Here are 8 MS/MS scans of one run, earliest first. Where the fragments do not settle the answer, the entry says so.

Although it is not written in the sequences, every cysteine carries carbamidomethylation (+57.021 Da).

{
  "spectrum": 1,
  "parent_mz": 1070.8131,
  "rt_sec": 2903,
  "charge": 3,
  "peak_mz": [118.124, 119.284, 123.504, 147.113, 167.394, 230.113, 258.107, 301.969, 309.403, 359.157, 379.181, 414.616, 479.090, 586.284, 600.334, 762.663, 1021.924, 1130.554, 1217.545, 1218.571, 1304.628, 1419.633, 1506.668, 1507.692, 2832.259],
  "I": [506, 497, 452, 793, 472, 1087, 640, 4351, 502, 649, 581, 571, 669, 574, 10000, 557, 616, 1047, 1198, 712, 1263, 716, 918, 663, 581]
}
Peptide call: EESNKNGETEVTQEQSDSSSDTNLPQEVK picked at isotope +1, likely; else EESNKN[Deamidated]GETEVTQEQSDSSSDTNLPQEVK, unlikely
Either deamidation, or the instrument picked a heavier isotope.
Precursor neutral mass: 3209.417 Da (M+1 peak)
Peaks accounted for (first sequence):
| m/z | ion |
|---|---|
| 147.113 | y1 |
| 230.113 | internal TQ |
| 258.107 | internal QE |
| 359.157 | internal TQE |
| 600.334 | y5 |
| 1130.554 | y10 |
| 1217.545 | b11 |
| 1304.628 | y12 |
| 1419.633 | y13 |
| 1506.668 | y14 |

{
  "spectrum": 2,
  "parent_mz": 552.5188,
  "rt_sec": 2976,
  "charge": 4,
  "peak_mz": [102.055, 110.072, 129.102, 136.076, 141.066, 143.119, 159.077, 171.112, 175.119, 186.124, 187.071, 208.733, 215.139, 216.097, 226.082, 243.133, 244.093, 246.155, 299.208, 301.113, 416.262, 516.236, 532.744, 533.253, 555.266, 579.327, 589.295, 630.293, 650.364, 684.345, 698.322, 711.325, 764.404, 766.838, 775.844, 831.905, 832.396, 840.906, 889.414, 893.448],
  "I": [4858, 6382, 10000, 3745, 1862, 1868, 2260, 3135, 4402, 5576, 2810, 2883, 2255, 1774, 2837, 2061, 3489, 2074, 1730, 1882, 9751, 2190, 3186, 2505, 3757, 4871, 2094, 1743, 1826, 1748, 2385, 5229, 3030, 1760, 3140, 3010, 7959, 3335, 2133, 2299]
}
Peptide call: GKIENLEDELHDEKENHR picked at isotope +2, probable
Elemental formula: C91H145N29O35; Calculated monoisotopic mass: 2204.0458 Da; Precursor neutral mass: 2206.046 Da (M+2 peak)
Peaks accounted for:
| m/z | ion |
|---|---|
| 102.055 | imm(E) |
| 110.072 | imm(H) |
| 175.119 | y1 |
| 186.124 | b2 |
| 299.208 | b3 |
| 532.744 | y8++ |
| 555.266 | y4 |
| 589.295 | y9++ |
| 711.325 | y11++ |
| 766.838 | y12-H2O++ |
| 775.844 | y12++ |
| 832.396 | y13++ |
| 889.414 | y14++ |

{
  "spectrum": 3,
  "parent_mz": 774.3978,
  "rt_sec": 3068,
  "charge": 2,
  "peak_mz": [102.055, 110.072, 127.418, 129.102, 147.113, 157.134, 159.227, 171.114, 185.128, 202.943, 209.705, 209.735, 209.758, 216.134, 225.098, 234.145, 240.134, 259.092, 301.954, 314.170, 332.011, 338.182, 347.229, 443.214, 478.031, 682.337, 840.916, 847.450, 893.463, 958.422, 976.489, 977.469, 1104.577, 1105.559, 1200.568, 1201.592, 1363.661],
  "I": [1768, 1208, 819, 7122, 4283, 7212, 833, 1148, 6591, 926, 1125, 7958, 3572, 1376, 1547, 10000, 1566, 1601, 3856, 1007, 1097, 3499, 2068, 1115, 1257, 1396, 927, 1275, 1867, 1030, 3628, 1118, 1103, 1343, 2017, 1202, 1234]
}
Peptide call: ALEEKEEELEISK picked at isotope +1, confident
Elemental formula: C66H111N15O27; Calculated monoisotopic mass: 1545.7774 Da; Precursor neutral mass: 1546.781 Da (M+1 peak)
Peaks accounted for:
| m/z | ion |
|---|---|
| 102.055 | imm(E) |
| 129.102 | y1-H2O |
| 147.113 | y1 |
| 157.134 | a2 |
| 185.128 | b2 |
| 216.134 | y2-H2O |
| 234.145 | y2 |
| 259.092 | internal EE |
| 314.170 | b3 |
| 347.229 | y3 |
| 443.214 | b4 |
| 682.337 | b6-H2O |
| 847.450 | y7 |
| 958.422 | b8 |
| 976.489 | y8 |
| 1104.577 | y9 |
| 1200.568 | b10 |

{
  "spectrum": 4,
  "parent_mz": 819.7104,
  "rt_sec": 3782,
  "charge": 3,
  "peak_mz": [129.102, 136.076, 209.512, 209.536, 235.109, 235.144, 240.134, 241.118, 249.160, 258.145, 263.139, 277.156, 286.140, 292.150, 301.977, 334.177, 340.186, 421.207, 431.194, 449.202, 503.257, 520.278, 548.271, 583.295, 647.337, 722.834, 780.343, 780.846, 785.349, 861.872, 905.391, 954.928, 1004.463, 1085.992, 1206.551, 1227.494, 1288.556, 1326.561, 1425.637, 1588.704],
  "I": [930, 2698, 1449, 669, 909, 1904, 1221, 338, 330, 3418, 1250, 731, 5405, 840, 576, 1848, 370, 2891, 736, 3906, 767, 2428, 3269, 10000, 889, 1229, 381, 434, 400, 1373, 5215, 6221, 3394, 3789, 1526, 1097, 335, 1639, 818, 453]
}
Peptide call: N[Deamidated]GIYVVSYDRPGYGESDPHSSR picked at isotope +1, probable
Elemental formula: C106H154N30O38; Calculated monoisotopic mass: 2455.1040 Da; Precursor neutral mass: 2456.109 Da (M+1 peak)
Peaks accounted for:
| m/z | ion |
|---|---|
| 136.076 | imm(Y) |
| 235.109 | y4-NH3++ |
| 235.144 | internal YV-CO |
| 249.160 | internal IY-CO |
| 258.145 | a3 |
| 263.139 | internal YV |
| 277.156 | internal IY |
| 286.140 | b3 |
| 292.150 | y5++ |
| 334.177 | internal GIY |
| 421.207 | a4 |
| 431.194 | b4-H2O |
| 449.202 | b4 |
| 520.278 | a5 |
| 548.271 | b5 |
| 583.295 | y5 |
| 647.337 | b6 |
| 722.834 | y13++ |
| 780.343 | y14++ |
| 780.846 | y14++ iso1 |
| 785.349 | y7 |
| 861.872 | y15++ |
| 905.391 | y16++ |
| 954.928 | y17++ |
| 1004.463 | y18++ |
| 1085.992 | y19++ |
| 1288.556 | y12 |

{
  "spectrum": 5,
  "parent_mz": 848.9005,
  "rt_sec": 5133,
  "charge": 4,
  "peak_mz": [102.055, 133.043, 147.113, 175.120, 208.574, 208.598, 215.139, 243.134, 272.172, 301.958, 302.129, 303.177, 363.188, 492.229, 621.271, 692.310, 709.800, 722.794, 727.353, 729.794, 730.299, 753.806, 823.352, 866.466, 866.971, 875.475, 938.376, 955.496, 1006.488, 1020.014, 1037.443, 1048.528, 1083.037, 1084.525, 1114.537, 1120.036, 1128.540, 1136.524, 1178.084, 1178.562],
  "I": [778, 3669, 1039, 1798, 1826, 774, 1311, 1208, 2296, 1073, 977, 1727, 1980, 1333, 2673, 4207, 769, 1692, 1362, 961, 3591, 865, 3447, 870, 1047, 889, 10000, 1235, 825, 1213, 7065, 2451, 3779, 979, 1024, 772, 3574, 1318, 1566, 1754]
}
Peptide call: ELLVRPVVLNCGHVYCEGCVVDMAEESEK picked at isotope +1, confident
Elemental formula: C143H231N39O48S4; Calculated monoisotopic mass: 3390.5717 Da; Precursor neutral mass: 3391.573 Da (M+1 peak)
Peaks accounted for:
| m/z | ion |
|---|---|
| 102.055 | a1 |
| 133.043 | imm(C(cam)) |
| 147.113 | y1 |
| 215.139 | a2 |
| 243.134 | b2 |
| 363.188 | y3 |
| 492.229 | y4 |
| 621.271 | y5 |
| 692.310 | y6 |
| 823.352 | y7 |
| 866.466 | b15-H2O++ |
| 866.971 | b15-NH3++ |
| 875.475 | b15++ |
| 938.376 | y8 |
| 955.496 | b16++ |
| 1020.014 | b17++ |
| 1037.443 | y9 |
| 1048.528 | b18++ |
| 1120.036 | b19-NH3++ |
| 1128.540 | b19++ |
| 1136.524 | y10 |
| 1178.084 | b20++ |

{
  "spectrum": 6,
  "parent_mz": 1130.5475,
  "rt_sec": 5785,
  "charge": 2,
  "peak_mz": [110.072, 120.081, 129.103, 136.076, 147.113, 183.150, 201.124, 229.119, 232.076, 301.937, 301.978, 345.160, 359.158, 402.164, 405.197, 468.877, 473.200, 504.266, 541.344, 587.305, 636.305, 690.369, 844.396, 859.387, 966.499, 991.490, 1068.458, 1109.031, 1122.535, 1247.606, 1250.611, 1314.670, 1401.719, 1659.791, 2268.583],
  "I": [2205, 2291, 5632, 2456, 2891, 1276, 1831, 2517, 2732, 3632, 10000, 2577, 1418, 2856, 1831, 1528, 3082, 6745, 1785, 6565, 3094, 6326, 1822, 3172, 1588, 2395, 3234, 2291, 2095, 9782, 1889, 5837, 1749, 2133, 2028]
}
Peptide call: [Carbamyl]-TEQAKEESPVEEAVSVVEEK, unlikely
Precursor neutral mass: 2259.080 Da
Peaks accounted for:
| m/z | ion |
|---|---|
| 129.103 | y1-H2O |
| 147.113 | y1 |
| 402.164 | b3 |
| 405.197 | y3 |
| 473.200 | b4 |
| 504.266 | y4 |
| 690.369 | y6 |
| 859.387 | b7 |
| 1314.670 | y12 |
| 1401.719 | y13 |
| 1659.791 | y15 |

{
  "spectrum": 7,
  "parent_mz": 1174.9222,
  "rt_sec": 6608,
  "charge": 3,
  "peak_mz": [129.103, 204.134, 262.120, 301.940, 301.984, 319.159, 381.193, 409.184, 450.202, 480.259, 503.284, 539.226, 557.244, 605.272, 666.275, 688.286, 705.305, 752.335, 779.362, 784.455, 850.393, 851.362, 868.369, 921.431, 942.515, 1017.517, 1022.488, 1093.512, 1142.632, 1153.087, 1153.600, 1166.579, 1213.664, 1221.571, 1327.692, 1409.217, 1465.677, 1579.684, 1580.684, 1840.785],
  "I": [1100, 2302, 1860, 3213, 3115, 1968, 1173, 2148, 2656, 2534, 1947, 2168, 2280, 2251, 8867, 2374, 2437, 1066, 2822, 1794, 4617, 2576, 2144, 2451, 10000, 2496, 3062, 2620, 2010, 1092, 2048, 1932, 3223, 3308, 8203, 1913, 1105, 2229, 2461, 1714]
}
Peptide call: LGMGTNMYPSSALLGQDKDESIASLPVDELIEK picked at isotope +1, possible
Precursor neutral mass: 3521.745 Da (M+1 peak)
Peaks accounted for:
| m/z | ion |
|---|---|
| 129.103 | y1-H2O |
| 557.244 | b6-NH3 |
| 705.305 | b7 |
| 868.369 | b8 |
| 942.515 | y8 |
| 1142.632 | y10 |
| 1213.664 | y11 |
| 1327.692 | y25++ |
| 1409.217 | y26++ |

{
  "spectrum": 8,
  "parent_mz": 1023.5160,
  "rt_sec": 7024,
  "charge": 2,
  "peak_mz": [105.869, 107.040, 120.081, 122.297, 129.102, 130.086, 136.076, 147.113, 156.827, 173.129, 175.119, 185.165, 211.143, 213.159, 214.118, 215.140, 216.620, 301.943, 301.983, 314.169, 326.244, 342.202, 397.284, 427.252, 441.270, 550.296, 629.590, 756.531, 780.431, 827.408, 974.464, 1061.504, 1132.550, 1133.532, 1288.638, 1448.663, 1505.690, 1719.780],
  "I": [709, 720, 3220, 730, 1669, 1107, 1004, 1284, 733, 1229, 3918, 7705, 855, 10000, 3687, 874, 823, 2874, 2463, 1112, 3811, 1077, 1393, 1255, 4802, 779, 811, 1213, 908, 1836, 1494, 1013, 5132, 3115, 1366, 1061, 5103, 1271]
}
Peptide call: VILDVGCGVASFGGYLFDR picked at isotope +1, confident
Elemental formula: C93H141N23O27S; Calculated monoisotopic mass: 2044.0088 Da; Precursor neutral mass: 2045.017 Da (M+1 peak)
Peaks accounted for:
| m/z | ion |
|---|---|
| 120.081 | imm(F) |
| 136.076 | imm(Y) |
| 175.119 | y1 |
| 185.165 | a2 |
| 213.159 | b2 |
| 326.244 | b3 |
| 342.202 | internal ILD |
| 441.270 | b4 |
| 550.296 | y4 |
| 827.408 | y7 |
| 974.464 | y8 |
| 1061.504 | y9 |
| 1132.550 | y10 |
| 1288.638 | y12 |
| 1448.663 | y13 |
| 1505.690 | y14 |
| 1719.780 | y16 |

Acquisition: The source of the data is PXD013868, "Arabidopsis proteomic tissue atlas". Species of origin: Arabidopsis thaliana. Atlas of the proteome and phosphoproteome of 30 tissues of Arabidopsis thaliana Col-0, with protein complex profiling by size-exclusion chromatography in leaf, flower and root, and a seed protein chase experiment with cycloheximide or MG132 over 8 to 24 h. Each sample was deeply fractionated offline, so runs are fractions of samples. Sample details: strain: Columbia-0; genotype: wild type. The protein sample was treated with trypsin for digestion. These are HCD spectra acquired on Q Exactive HF.